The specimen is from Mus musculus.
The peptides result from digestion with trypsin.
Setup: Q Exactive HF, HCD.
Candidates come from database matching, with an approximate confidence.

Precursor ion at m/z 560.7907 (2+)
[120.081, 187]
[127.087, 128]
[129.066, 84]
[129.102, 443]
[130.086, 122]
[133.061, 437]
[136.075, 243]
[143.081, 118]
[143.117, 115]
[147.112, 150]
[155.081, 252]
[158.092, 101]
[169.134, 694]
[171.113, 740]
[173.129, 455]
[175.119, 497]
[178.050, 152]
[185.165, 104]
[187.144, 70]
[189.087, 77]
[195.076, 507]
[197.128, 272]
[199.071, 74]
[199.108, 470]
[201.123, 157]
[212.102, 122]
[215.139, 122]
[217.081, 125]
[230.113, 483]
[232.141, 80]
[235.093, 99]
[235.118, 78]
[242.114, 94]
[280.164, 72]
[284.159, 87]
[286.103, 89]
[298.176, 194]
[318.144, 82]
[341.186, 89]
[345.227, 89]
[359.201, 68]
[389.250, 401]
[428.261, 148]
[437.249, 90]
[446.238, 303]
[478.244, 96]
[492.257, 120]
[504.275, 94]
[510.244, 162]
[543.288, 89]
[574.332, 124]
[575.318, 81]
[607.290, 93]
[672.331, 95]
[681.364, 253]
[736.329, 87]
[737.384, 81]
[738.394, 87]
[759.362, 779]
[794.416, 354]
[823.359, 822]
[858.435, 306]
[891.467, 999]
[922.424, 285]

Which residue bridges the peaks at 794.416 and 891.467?
The two peaks differ by 97.051; this matches proline (P), residue mass 97.053.

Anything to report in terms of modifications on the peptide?
No, nothing to report.

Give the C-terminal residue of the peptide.
R, that is, arginine.

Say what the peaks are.
mz,ion
175.12,y1+ +R
389.25,y3+ +TL
574.33,y5+ +AN
794.42,y7+ +GY
891.47,y8+ +P
446.24,y8++
230.11,b2+ +TQ
158.09,y1-NH3+
212.10,b2-H2O+
318.14,int. PGY
136.08,Imm-Y

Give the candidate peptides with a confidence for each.
- TQPGYANTLR: 0.99

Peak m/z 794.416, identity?
What appears at m/z 794.416 is y7+, namely the last 7 residues (GYANTLR), charge 1+.

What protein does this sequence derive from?
Solute carrier family 25 member 3 (Slc25a3, Q8VEM8), residues 187 to 196.

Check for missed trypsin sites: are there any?
Missed sites: 0.